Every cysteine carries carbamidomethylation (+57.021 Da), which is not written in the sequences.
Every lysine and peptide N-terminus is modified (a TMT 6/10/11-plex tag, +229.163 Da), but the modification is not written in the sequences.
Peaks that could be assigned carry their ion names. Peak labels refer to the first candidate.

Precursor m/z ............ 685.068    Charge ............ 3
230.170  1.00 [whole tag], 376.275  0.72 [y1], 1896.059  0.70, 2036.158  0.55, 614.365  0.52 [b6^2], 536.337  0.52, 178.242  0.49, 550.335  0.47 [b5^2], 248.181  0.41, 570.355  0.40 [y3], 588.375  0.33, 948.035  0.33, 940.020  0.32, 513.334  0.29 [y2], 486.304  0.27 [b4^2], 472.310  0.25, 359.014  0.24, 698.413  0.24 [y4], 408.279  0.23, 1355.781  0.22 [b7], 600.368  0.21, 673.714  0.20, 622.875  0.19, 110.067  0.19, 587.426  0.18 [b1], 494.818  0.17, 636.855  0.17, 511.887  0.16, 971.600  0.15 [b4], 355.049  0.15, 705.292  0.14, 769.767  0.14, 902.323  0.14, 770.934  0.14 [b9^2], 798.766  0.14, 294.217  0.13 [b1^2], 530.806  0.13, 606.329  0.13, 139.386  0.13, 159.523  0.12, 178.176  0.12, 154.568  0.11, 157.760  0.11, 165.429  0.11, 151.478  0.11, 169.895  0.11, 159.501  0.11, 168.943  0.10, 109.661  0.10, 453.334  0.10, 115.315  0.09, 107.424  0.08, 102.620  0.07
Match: KQQQQQQQGHK
Assignment confidence: 0.99
Theoretical neutral mass: 2052.1797 Da; Matched intensity: 37%; Backbone bonds with an ion: 8 of 10; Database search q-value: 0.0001; Species: Homo sapiens; Order taken from the database: none

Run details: The origin of the sample is Homo sapiens. The sample: material: secretome (cell culture supernatant). Digestion protease: trypsin. Note that the instrument was Q Exactive.